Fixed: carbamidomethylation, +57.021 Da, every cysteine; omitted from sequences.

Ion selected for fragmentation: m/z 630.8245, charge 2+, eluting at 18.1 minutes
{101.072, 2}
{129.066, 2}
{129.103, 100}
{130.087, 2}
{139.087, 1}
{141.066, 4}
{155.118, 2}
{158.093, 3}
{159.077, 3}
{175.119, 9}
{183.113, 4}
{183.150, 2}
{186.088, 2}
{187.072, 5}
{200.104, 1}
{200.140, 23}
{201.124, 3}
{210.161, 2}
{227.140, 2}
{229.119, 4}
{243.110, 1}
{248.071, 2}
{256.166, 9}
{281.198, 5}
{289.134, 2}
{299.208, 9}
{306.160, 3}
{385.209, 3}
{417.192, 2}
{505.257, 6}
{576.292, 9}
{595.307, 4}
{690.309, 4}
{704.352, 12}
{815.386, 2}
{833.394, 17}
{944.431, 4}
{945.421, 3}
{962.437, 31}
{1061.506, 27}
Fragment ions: 962.437: y8, 1061.506: y9, 200.140: b2, 833.394: y7, 704.352: y6, 299.208: b3, 576.292: y5, 175.119: y1, 505.257: y4, 281.198: b3-H2O, 229.119: int VE, 183.113: b2-NH3, 595.307: y10++, 944.431: y8-H2O, 201.124: int VE-CO, 158.093: y1-NH3, 306.160: y2, 101.072: immonium Q, 815.386: y7-H2O, 289.134: y2-NH3, 417.192: y3-NH3, 200.104: int QA
Ranked matches:
  AKVEEQAAQMR: 0.99
Formula: C51H89N17O18S; Calculated monoisotopic mass: 1259.6292 Da; Precursor error: +4.1 ppm; Intensity explained: 55%; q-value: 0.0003; Organism: Equus caballus; Order not shown by the fragments: A8-Q9

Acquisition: The sample was taken from Equus caballus. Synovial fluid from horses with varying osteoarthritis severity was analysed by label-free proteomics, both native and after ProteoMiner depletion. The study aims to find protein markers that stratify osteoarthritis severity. Conditions of this sample: material: synovial fluid; extract: native (no depletion). The proteins underwent trypsin digestion. The instrument in this experiment was Q Exactive.